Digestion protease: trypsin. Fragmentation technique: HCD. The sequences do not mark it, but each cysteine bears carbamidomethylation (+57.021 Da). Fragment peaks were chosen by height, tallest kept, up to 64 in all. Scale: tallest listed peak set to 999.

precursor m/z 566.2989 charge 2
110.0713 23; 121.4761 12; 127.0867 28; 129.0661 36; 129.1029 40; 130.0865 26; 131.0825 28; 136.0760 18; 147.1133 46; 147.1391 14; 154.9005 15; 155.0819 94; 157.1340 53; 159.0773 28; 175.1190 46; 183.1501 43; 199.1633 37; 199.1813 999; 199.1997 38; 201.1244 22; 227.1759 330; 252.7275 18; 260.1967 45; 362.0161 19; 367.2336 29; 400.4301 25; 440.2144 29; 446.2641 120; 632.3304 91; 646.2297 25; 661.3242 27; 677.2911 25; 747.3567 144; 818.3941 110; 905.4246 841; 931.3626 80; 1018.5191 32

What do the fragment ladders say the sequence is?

The precursor ion at m/z 566.2989 carries charge 2+, so its neutral mass is 1130.583 Da.

Series: y; read from: C-terminus; start: water plus a proton (19.018):
y1 147.1133: +128.0955 = K
y2 260.1967: +113.0834 = L/I
y ion 446.2641: +186.0674 = perhaps W, or A + D, or E + G (order unknown)
y ion 632.3304: +186.0663 = perhaps W, or A + D, or E + G (order unknown)
y ion 747.3567: +115.0263 = D
y ion 818.3941: +71.0374 = A
y ion 905.4246: +87.0305 = S
y ion 1018.5191: +113.0945 = L/I
What remains between the final y ion and the whole peptide (MH+)? 113.07 = L/I

These steps get as far as LLSAD<gap 186.0663><gap 186.0674>LK, leaving the gaps open. Any L could be I.

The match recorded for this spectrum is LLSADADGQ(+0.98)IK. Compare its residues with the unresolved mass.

186.0663: AD, 186.064 by calculation
186.0674: GQ(+0.98), 186.064 by calculation
The whole peptide comes to 1130.582 Da, against 1130.583 measured.

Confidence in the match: firm
Interpreted peaks:
129.10 y_1-18
130.09 y_1-17
131.08 int SA-28
147.11 y_1
159.08 int SA
199.18 a_2
201.12 int LS
227.18 b_2
260.20 y_2
367.23 b_4-18
446.26 y_4
632.33 y_6
747.36 y_7
818.39 y_8
905.42 y_9
1018.52 y_10